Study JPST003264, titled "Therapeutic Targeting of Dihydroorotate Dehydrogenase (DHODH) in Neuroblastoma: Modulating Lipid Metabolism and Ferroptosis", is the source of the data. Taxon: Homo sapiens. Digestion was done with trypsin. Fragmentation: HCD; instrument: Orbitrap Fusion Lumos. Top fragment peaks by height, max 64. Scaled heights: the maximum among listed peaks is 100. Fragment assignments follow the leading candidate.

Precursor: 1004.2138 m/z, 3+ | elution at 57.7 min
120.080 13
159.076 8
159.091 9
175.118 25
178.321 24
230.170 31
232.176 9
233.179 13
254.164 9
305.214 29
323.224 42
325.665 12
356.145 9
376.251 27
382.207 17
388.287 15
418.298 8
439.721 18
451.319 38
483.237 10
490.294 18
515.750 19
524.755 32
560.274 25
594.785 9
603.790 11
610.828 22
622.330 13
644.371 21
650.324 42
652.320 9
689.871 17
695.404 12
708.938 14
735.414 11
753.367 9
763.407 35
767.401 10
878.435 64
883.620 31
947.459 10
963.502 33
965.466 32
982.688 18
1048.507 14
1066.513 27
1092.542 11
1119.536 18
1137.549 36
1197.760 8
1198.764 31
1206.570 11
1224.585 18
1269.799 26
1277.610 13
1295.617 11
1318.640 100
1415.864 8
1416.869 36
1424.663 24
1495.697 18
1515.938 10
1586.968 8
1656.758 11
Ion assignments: 451.319 (y(1) +K(tmtpro)) | 883.620 (y(2) +K(tmtpro)) | 982.688 (y(3) +V) | 1198.764 (y(5) +SE) | 1269.799 (y(6) +A) | 1416.869 (y(7) +F) | 708.938 (y(7) 2+) | 1515.938 (y(8) +V) | 1586.968 (y(9) +A) | 376.251 (b(1) +(tmtpro)-A) | 490.294 (b(2) +N) | 650.324 (b(3) +C(cam)) | 763.407 (b(4) +I) | 878.435 (b(5) +D) | 965.466 (b(6) +S) | 1066.513 (b(7) +T) | 1137.549 (b(8) +A) | 1224.585 (b(9) +S) | 1295.617 (b(10) +A) | 1424.663 (b(11) +E) | 1495.697 (b(12) +A) | 947.459 (b(6)-H2O) | 1048.507 (b(7)-H2O) | 1119.536 (b(8)-H2O) | 1206.570 (b(9)-H2O) | 1277.610 (b(10)-H2O) | 622.330 (a(3)) | 735.414 (a(4)) | 159.076 (int. AS) | 120.080 (immonium F) | 305.214 (cleaved tag)
Rank 1: (tmtpro)-ANC(cam)IDSTASAEAVFASEVK(tmtpro)K(tmtpro) (secure, 99%)
PTMs: a TMTpro tag on the N-terminus, carbamidomethylation on C3, a TMTpro tag on K19 and a TMTpro tag on K20
Calculated mass: 3009.6263 Da
Mass error: -2.2 ppm
Explained intensity: 53%
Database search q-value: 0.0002
Protein match: rRNA 2'-O-methyltransferase fibrillarin (FBL, P22087)
Taxon: Homo sapiens